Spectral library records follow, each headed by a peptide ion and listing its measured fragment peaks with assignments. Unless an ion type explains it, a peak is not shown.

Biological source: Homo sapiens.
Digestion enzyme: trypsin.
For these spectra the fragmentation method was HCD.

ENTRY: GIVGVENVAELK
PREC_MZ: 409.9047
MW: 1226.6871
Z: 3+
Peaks
(102.056, 12.78) "immonium E"
(129.103, 51.12) "y1-H2O"
(130.087, 18.85) "y1-NH3"
(143.118, 100.00) "a2"
(147.113, 29.27) "y1"
(157.098, 18.90) "int(VG)"
(171.113, 32.67) "b2"
(173.093, 6.23) "int(AE-CO)"
(201.087, 16.26) "int(AE)"
(214.119, 8.07) "int(NV)"
(242.187, 5.68) "a3"
(260.198, 39.40) "y2"
(299.208, 5.62) "a4"
(300.156, 5.23) "int(VAE)"
(327.204, 8.39) "b4"
(371.230, 18.87) "y3-H2O"
(389.240, 7.82) "y3"
(460.278, 45.21) "y4"
(559.348, 8.31) "y5"
(673.396, 7.42) "y6"
(802.432, 8.04) "y7"
Conf.: 99%

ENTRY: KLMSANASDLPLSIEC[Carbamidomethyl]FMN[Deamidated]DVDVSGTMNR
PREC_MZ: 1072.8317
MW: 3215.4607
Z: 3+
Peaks
(540.305, 13.02) "int(PLSIE)"
(564.791, 11.12) "b11++"
(578.273, 17.26) "y5"
(655.843, 13.28) "b13-H2O++"
(665.299, 60.94) "y6"
(716.372, 16.28) "b7"
(764.367, 36.52) "y7"
(879.397, 42.09) "y8"
(918.436, 24.89) "b9"
(978.470, 44.56) "y9"
(1031.517, 83.11) "b10"
(1062.485, 12.56) "b19++"
(1093.486, 33.52) "y10"
(1208.521, 100.00) "y11"
(1241.655, 23.41) "b12"
(1310.665, 13.90) "b13-H2O"
(1321.573, 11.49) "y12-H2O"
(1328.703, 14.49) "b13"
(1339.558, 60.60) "y12"
(1441.775, 13.28) "b14"
(1486.633, 21.91) "y13"
(1570.801, 12.46) "b15"
(1646.655, 19.04) "y14"
(1775.690, 17.00) "y15"
Conf.: 99%

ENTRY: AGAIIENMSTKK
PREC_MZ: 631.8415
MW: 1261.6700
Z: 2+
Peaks
(129.066, 12.89) "b2"
(129.102, 14.18) "y1-H2O"
(147.112, 3.92) "y1"
(157.133, 7.41) "int(AI-CO)"
(185.129, 2.87) "int(AI)"
(200.102, 48.49) "b3"
(230.150, 2.52) "int(TK)"
(242.150, 8.50) "int(GAI)"
(275.207, 3.45) "y2"
(285.192, 44.82) "a4"
(313.186, 35.72) "b4"
(317.184, 2.32) "int(STK)"
(357.177, 3.42) "int(IEN)"
(376.256, 8.91) "y3"
(398.273, 2.79) "a5"
(426.276, 2.69) "b5"
(463.286, 8.60) "y4"
(475.753, 12.49) "y8++"
(532.296, 14.66) "y9++"
(567.814, 6.75) "y10++"
(594.330, 7.98) "y5"
(596.321, 9.87) "y11++"
(708.370, 24.11) "y6"
(819.399, 10.89) "y7-H2O"
(837.411, 71.58) "y7"
(932.474, 2.75) "y8-H2O"
(950.495, 100.00) "y8"
(1063.576, 12.84) "y9"
Conf.: 99%